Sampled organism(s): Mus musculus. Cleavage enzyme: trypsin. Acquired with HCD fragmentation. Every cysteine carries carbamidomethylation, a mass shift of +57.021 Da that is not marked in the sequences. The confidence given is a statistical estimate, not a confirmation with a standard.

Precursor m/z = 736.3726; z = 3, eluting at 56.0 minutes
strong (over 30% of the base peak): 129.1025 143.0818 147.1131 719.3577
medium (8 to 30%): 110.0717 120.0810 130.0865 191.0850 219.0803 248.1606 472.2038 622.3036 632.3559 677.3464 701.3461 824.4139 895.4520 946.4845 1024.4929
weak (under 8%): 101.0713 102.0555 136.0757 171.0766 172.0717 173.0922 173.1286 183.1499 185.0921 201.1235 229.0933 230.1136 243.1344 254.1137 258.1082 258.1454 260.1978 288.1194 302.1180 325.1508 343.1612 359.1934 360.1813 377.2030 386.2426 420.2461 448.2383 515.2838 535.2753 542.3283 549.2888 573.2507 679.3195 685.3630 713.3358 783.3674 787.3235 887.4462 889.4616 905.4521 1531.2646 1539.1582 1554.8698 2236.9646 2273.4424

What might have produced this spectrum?
ASKVETTTSLENGGLPSSAETK (prob. 99%)

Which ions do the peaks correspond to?
y7 719.3577; y1-H2O 129.1025; y1 147.1131; y1-NH3 130.0865; internal-PSSAE 472.2038; y2 248.1606; y10 946.4845; y6 622.3036; y7-H2O 701.3461; y7 2+ 360.1813; internal-PSSA 343.1612; b7 2+ 359.1934; imm E 102.0555; y9 889.4616; b5 515.2838; b9-H2O 887.4462; b9 905.4521; b4 386.2426; internal-PSSAET 573.2507; y4 448.2383; y5 535.2753; b5 2+ 258.1454; y3 377.2030; internal-NGG 229.0933; internal-SAE 288.1194
Further peaks fit a co-eluting peptide: SMTQEAFQESSVK, 2+, precursor 736.34. Ions: b2 219.0803; y4 420.2461; y5 549.2888; y6 677.3464; y7 824.4139; y8 895.4520; y9 1024.4929